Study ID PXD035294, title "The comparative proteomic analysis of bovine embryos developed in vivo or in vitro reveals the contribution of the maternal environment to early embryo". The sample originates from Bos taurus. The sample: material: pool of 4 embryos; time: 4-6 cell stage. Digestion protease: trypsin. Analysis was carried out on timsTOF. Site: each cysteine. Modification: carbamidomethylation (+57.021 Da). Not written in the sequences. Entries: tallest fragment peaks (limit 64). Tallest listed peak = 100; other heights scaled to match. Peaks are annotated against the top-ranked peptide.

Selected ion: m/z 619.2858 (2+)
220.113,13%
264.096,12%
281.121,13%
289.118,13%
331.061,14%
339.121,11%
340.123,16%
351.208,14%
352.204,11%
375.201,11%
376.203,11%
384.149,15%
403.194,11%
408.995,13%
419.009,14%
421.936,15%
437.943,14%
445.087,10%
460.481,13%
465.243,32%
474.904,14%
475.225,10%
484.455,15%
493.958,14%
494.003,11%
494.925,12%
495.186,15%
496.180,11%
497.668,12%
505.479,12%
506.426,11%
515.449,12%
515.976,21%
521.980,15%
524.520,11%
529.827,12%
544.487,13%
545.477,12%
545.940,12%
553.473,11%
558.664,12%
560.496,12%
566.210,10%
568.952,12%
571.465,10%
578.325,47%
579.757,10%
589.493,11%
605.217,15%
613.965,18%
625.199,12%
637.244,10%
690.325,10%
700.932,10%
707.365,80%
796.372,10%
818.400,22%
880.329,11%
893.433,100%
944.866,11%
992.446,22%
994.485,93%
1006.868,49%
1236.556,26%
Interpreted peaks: 351.21 is y3, 465.24 is y4, 578.33 is y5, 707.37 is y6, 893.43 is y8, 994.49 is y9, 818.40 is y7-H2O, 384.15 is b4-H2O, 375.20 is int(INF)
Possible sequences:
- ENTGEEINFGK (firm)
Modified residues: none
Formula: C52H80N14O21
Monoisotopic mass: 1236.5622 Da
Precursor error: -4.2 ppm
Explained intensity: 36%
Backbone bonds with an ion: 6 of 10
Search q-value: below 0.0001
Source protein: Double-strand break repair protein (MRE11, A0AAA9TNG2)
Organism: Bos taurus
Order taken from the database: E1-N2, G4-E5, F9-K11